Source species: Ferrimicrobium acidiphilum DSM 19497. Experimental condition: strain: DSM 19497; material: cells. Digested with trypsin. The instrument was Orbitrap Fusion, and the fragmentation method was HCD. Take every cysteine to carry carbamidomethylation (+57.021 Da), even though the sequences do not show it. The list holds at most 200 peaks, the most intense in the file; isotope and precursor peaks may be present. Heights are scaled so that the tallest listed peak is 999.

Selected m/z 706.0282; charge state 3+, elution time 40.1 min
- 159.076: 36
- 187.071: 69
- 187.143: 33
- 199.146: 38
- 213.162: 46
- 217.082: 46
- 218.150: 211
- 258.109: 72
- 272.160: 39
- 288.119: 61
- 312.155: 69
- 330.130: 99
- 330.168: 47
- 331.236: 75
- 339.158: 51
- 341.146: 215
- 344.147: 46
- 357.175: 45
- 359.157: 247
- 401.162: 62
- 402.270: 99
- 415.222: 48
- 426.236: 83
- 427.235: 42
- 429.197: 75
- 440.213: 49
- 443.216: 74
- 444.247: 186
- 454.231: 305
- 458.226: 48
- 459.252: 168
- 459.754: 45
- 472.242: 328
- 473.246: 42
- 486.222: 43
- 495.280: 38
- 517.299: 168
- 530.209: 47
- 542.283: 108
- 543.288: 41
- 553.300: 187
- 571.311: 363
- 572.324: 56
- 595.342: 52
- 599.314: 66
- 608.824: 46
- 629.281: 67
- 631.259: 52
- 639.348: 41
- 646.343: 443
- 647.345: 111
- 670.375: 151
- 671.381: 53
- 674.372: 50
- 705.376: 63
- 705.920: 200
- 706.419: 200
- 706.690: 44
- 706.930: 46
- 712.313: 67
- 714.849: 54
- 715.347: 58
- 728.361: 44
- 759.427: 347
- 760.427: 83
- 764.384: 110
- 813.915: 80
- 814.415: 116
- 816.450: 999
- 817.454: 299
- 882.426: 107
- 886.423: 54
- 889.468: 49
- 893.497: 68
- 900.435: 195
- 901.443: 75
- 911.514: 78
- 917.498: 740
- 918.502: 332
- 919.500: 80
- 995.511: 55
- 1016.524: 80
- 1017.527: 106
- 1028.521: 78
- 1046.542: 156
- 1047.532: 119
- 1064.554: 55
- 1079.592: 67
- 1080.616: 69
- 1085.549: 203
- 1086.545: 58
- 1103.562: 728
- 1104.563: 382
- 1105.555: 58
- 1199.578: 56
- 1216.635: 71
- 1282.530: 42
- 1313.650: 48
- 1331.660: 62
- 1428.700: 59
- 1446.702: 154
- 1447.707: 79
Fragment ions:
ion	m/z
internal-TG	159.076
internal-AD	187.071
internal-VV	199.146
internal-IV	213.162
internal-DT	217.082
y2	218.150
b3	258.109
internal-TGL	272.160
internal-ADT	288.119
internal-DTI-H2O	312.155
internal-VDD	330.130
internal-DTI	330.168
y3	331.236
b4-H2O	341.146
internal-DDL	344.147
b4	359.157
y4	402.270
internal-VVDD	429.197
internal-VDDL	443.216
a5	444.247
b5-H2O	454.231
y9²⁺	459.252
y9²⁺+i	459.754
b5	472.242
b5+i	473.246
y5	517.299
b6-H2O	553.300
b6	571.311
y12²⁺	608.824
y6	646.343
y6+i	647.345
b7	670.375
b7+i	671.381
y14-H2O²⁺	714.849
y14-NH3²⁺	715.347
y7	759.427
y7+i	760.427
y15-H2O²⁺	764.384
y16-H2O²⁺	813.915
y16-NH3²⁺	814.415
y8	816.450
y8+i	817.454
b9-H2O	882.426
b9	900.435
b9+i	901.443
y9	917.498
y9+i	918.502
y9+2i	919.500
b10-H2O	995.511
y10-H2O	1028.521
y10	1046.542
y11-H2O	1085.549
y11-H2O+i	1086.545
y11	1103.562
y11+i	1104.563
b12	1199.578
y12	1216.635
y14-H2O	1428.700
y14	1446.702
y14+i	1447.707
Putative peptide: AADTIVVDDLGETGLEDAIAK
Confidence: 99%
Modifications: none
Calculated monoisotopic mass: 2115.0583 Da
Precursor mass error: +2.1 ppm
Protein match: 30S ribosomal protein S1 (rpsA, A0A0D8FSJ1)
Residues: 15-35
Taxon: Ferrimicrobium acidiphilum
Measured neutral mass: 2115.063 Da
Termini: one end was not made by the enzyme
Residues the ladder does not order: A1-D3, A20-K21